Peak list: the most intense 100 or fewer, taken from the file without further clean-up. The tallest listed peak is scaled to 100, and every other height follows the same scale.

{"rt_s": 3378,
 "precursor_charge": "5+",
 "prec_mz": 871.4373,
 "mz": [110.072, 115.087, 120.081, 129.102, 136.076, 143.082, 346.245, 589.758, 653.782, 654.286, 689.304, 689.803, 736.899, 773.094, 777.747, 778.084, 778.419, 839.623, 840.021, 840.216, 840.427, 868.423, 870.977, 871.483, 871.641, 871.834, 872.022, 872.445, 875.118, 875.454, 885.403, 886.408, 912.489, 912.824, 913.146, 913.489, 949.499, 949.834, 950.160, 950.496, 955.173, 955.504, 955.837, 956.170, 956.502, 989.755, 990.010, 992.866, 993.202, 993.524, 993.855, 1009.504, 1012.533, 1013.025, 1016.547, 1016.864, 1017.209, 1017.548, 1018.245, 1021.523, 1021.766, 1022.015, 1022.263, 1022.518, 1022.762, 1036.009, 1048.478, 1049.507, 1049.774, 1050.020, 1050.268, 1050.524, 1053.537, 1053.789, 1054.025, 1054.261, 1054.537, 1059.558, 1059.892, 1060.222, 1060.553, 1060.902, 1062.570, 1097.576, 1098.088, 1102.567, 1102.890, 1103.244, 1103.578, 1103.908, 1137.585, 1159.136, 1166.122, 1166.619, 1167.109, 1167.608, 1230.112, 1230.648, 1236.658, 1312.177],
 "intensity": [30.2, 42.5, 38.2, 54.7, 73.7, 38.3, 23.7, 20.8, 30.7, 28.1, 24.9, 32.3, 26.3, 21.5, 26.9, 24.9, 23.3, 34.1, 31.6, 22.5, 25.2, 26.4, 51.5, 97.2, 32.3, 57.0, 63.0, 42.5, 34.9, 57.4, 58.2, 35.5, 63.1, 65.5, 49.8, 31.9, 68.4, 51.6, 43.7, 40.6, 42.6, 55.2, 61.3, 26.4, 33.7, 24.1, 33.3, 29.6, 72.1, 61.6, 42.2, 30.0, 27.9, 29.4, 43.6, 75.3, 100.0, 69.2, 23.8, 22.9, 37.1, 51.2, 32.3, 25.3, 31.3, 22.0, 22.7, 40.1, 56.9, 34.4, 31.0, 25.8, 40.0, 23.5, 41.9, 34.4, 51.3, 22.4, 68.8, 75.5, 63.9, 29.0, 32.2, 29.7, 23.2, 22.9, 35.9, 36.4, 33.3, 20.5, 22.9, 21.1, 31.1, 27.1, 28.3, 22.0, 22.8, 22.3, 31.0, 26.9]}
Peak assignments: [(110.072, "imm(H)"), (115.087, "a(2)"), (120.081, "imm(F)"), (129.102, "y(1)-H2O"), (136.076, "imm(Y)"), (143.082, "b(2)"), (346.245, "y(3)"), (653.782, "b(12)++"), (654.286, "b(12)++ iso1"), (689.304, "b(13)++"), (689.803, "b(13)++ iso1"), (736.899, "y(13)++"), (777.747, "y(20)+++"), (778.084, "y(20)+++ iso1"), (778.419, "y(20)+++ iso2"), (885.403, "b(9)"), (886.408, "b(9) iso1"), (912.489, "y(23)+++"), (912.824, "y(23)+++ iso1"), (955.173, "y(24)+++"), (955.504, "y(24)+++ iso1"), (955.837, "y(24)+++ iso2"), (956.170, "y(24)+++ iso3"), (992.866, "y(25)+++"), (993.202, "y(25)+++ iso1"), (1009.504, "y(9)"), (1012.533, "y(17)++"), (1016.547, "y(26)+++"), (1048.478, "b(10)"), (1053.537, "y(18)-NH3++"), (1059.558, "y(27)+++"), (1059.892, "y(27)+++ iso1"), (1060.222, "y(27)+++ iso2"), (1060.553, "y(27)+++ iso3"), (1097.576, "y(19)++"), (1102.567, "y(28)+++"), (1137.585, "y(10)"), (1166.122, "y(20)++"), (1166.619, "y(20)++ iso1"), (1236.658, "y(11)")]
Proposed sequence: AAQEDKAGNYEEALQLYQHAVQYFLHVVKYEAQGDKAK
Estimated confidence: almost certain
Runners-up: nothing close
PTMs: none
Precursor mass error: -0.0 ppm
Share of listed intensity explained: 41%
Bond coverage: 16 of 37
Protein match: Vacuolar protein sorting-associated protein 4B (VPS4B, O75351)
Protein positions: 18-55
Stretches of unproven order: Q3-N9, L16-Q18, A20-V21, Q22-L25, H26-V27, Y30-D35, K36-K38

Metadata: In terms of species, the sample is from Homo sapiens. Digestion protease: trypsin. Fragmentation was carried out by HCD.